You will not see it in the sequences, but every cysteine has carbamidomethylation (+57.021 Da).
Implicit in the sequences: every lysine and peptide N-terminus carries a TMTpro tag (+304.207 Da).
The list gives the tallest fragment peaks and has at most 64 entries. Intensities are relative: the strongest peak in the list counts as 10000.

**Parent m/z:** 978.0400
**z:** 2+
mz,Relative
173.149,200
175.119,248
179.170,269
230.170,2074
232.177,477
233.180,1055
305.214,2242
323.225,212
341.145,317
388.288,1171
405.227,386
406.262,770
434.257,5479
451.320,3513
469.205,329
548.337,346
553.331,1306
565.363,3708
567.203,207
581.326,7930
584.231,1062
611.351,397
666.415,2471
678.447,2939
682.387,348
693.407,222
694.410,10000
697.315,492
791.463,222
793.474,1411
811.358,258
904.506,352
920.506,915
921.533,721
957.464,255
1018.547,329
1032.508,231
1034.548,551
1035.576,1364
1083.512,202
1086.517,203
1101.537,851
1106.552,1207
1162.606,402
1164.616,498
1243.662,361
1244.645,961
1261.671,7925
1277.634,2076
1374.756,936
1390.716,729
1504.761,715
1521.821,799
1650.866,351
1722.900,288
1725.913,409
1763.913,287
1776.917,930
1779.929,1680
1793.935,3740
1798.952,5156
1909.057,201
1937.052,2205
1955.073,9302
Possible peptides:
#1 EFLPENQDINK (0.99)
Modifications: only the fixed ones; Molecular formula: C75[13C]14H141N17[15N]4O27; Mass error: -0.1 ppm; Explained intensity: 74%; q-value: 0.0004; Protein: Eukaryotic translation initiation factor 4 gamma 1 isoform X1 (EIF4G1, A0A9F5MUZ6); Location: 1401-1411; Species: Python bivittatus
Fragment matches: 305.214 tag ion, 341.145 internal-PEN, 406.262 a1, 434.257 b1, 451.320 y1, 469.205 internal-PENQ, 548.337 y2-NH3, 553.331 a2, 565.363 y2, 581.326 b2, 584.231 internal-PENQD, 666.415 a3, 678.447 y3, 694.410 b3, 697.315 internal-PENQDI, 791.463 b4, 793.474 y4, 904.506 y5-NH3, 920.506 b5, 921.533 y5, 1018.547 y6-NH3, 1034.548 b6, 1035.576 y6, 1162.606 b7, 1164.616 y7, 1243.662 y8-H2O, 1244.645 y8-NH3, 1261.671 y8, 1277.634 b8, 1374.756 y9, 1390.716 b9, 1504.761 b10, 1521.821 y10, 1955.073 prec

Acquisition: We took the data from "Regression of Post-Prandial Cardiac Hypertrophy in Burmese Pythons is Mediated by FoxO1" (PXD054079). The sample analysed here came from Python bivittatus. Conditions of this sample: material: heart ventricle tissue; mixed: pooled feeding timepoints (TMT multiplex). The protease used was trypsin. Instrument: Q Exactive HF-X. Multiply charged fragments may be listed at their singly charged m/z, since the data were charge-deconvoluted.